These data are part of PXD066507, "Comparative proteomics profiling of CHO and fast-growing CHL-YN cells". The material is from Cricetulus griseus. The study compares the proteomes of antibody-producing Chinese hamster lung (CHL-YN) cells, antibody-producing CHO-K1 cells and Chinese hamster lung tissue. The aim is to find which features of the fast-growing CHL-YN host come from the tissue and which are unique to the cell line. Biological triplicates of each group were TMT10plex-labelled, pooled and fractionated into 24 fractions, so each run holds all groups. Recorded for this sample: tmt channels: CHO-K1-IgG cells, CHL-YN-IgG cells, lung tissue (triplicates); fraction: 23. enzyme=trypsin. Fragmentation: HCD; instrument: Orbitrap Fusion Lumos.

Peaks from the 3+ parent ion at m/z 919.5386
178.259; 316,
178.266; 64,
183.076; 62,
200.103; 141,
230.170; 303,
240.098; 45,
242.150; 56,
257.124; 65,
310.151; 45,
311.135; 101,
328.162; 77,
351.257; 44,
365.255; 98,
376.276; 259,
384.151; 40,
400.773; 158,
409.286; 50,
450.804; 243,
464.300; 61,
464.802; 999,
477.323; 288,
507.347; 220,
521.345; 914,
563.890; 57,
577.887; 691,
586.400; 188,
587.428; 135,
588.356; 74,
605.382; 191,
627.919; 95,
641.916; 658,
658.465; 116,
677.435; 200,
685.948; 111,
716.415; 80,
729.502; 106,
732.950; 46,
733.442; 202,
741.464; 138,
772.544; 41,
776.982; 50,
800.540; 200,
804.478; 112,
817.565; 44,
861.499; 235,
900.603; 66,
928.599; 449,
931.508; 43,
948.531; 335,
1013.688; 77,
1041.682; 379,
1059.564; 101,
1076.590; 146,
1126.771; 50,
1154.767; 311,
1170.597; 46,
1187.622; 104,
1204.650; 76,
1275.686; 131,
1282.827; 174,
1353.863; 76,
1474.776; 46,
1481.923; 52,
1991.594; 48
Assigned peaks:
ion	m/z
b5++	464.802
b6++	521.345
b7++	577.887
b8++	641.916
b5	928.599
b6	1041.682
y7	948.531
b7	1154.767
tag ion	230.170
y2	477.323
y1	376.276
y6	861.499
y4	733.442
b4	800.540
b9++	677.435
y3	605.382
b8	1282.827
b4++	400.773
y8	1076.590
int(AQ)	200.103
b10++	741.464
b1	587.428
y10	1275.686
b2	658.465
y5	804.478
b3	729.502
y9-NH3	1187.622
y8-NH3	1059.564
b3++	365.255
y4-NH3	716.415
int(QAQ)	328.162
a6	1013.688
y9	1204.650
b9	1353.863
y3-NH3	588.356
a5	900.603
int(QQ)	257.124
int(QL)	242.150
b10	1481.923
b11++	776.982
a7	1126.771
y12	1474.776
b10-NH3++	732.950
y7-NH3	931.508
a4	772.544
ID: [TMT6plex]-K[TMT6plex]AAAQLLQAQAQQSGAQQTK[TMT6plex], probability 0.99
PTMs: a TMT 6/10/11-plex tag on the N-terminus, a TMT 6/10/11-plex tag on K1 and a TMT 6/10/11-plex tag on K20
Elemental formula: C110[13C]12H209N32[15N]3O36
Calculated mass: 2755.5913 Da
Precursor mass error: +1.0 ppm
Explained intensity: 83%
Bonds covered: 19 of 19
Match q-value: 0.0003
Measured neutral mass: 2755.594 Da